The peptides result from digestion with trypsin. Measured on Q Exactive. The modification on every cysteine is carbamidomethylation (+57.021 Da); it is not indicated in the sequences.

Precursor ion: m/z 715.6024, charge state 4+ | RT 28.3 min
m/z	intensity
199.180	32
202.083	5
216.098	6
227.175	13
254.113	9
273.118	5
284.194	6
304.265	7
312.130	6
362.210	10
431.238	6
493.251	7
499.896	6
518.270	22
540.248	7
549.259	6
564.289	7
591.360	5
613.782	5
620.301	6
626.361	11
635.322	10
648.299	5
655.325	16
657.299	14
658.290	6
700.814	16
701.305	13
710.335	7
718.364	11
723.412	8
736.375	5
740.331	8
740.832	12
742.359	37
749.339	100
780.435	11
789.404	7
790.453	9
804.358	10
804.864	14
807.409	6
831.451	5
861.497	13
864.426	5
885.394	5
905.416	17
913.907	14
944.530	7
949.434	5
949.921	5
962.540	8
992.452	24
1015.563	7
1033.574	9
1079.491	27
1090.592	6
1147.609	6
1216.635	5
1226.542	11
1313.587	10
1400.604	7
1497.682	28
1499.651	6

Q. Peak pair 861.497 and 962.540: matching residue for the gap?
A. Taking the difference yields 101.043, in agreement with threonine (T), residue mass 101.048.

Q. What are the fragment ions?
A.
y(3) +QQR: 431.238
y(4) +S: 518.270
y(5) +H: 655.325
y(6) +S: 742.359
y(7) +Y: 905.416
y(8) +S: 992.452
y(9) +S: 1079.491
y(9)++: 540.248
y(10) +F: 1226.542
y(10)++: 613.782
y(11) +S: 1313.587
y(11)++: 657.299
y(12) +S: 1400.604
y(12)++: 700.814
y(13) +P: 1497.682
y(13)++: 749.339
y(13)+++: 499.896
y(16)++ +GSQ: 885.394
y(17)++ +G: 913.907
y(18)++ +A: 949.434
b(2) +LL: 227.175
b(3) +G: 284.194
b(6) +LGH: 591.360
b(8) +QA: 790.453
b(9) +A: 861.497
b(10) +T: 962.540
b(11) +A: 1033.574
b(12) +G: 1090.592
b(13) +G: 1147.609
y(11)-H2O++: 648.299
y(13)-H2O++: 740.331
y(13)-NH3++: 740.832
y(14)-H2O++: 804.358
y(14)-NH3++: 804.864
b(10)-H2O: 944.530
b(11)-H2O: 1015.563
b(14)-H2O: 1216.635
a(2): 199.180
int GGS: 202.083
int SQ: 216.098
int GSQ: 273.118
int SHS: 312.130

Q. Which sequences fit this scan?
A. LLGLGHQAATAGGSQPSSFSSYSHSQQR
Conf.: 0.99

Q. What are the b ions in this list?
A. b2, b3, b6, b8, b9, b10, b11, b12 and b13.

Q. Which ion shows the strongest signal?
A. That peak, m/z 749.339, is y(13)++: the last 13 residues (PSSFSSYSHSQQR), charge 2+.

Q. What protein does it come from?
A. Uncharacterized protein (TGGT1_230940, S7V277), residues 1084 to 1111.